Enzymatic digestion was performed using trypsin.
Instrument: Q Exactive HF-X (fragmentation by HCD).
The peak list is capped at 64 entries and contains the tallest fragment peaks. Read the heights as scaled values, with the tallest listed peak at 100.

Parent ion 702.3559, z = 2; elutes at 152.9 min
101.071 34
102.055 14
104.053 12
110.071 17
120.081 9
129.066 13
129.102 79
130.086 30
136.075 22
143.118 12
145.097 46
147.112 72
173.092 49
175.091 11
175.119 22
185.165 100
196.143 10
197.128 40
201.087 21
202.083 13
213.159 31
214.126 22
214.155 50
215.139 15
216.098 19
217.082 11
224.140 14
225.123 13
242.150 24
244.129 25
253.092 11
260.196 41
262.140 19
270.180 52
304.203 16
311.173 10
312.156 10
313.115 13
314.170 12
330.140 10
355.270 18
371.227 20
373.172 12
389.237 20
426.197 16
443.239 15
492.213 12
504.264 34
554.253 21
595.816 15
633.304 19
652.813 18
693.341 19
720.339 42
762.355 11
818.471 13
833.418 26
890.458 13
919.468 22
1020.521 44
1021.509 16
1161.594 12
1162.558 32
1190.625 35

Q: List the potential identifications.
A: QLSNQLSEN(deam)ELK (0.99)

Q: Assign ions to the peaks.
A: y1 147.11; y2 260.20; y3 389.24; y4 504.26; y5 633.30; y6 720.34; y7 833.42; y10 1162.56; b2 242.15; y1-H2O 129.10; y1-NH3 130.09; y3-H2O 371.23; b2-H2O 224.14; b2-NH3 225.12; b3-H2O 311.17; b3-NH3 312.16; b4-NH3 426.20; b5-NH3 554.25; a1 101.07; a2 214.16; precursor-H2O^2+ 693.34; SNQ internal 330.14; imm(E) 102.06

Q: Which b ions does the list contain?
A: b2.

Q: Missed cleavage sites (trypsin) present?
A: None present.

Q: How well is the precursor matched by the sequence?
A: Against the calculated m/z of 702.3543, the error is +2.3 ppm.